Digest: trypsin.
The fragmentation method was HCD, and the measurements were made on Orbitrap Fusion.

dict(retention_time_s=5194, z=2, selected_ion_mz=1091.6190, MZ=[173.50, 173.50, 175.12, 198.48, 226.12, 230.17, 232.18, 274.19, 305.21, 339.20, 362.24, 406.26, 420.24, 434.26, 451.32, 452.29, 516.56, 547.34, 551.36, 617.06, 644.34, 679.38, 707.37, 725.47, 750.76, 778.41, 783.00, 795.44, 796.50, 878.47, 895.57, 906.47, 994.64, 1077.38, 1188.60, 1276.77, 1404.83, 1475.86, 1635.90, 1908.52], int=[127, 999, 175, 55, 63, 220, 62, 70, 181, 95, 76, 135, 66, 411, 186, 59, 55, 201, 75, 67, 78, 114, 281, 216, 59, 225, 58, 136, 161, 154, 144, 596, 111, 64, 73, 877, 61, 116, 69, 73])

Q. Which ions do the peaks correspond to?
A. y13+ (1276.77); b5+ (906.47); b1+ (434.26); b3+ (707.37); b4+ (778.41); y7+ (725.47); b2+ (547.34); cleaved tag (305.21); y1+ (175.12); y8+ (796.50); a5+ (878.47); y9+ (895.57); a1+ (406.26); y15+ (1475.86); a3+ (679.38); y10+ (994.64); int PGAL (339.20); int PGALLV (551.36); b8+ (1188.60); y2+ (274.19); y16+ (1635.90); int QP (226.12); y14+ (1404.83); int PGALL (452.29)

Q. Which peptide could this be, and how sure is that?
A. (+304.21)-ELC(+57.02)AQPGQVVAPGALLVR
P(correct): 99%

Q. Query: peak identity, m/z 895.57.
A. At m/z 895.57: y9+, corresponding to the last 9 residues (VAPGALLVR), charge 1+.

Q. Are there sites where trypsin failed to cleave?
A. There are none.

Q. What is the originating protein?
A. RNA polymerase II subunit A C-terminal domain phosphatase (Ctdp1, A0A0G2K0J7), residues 150 to 167.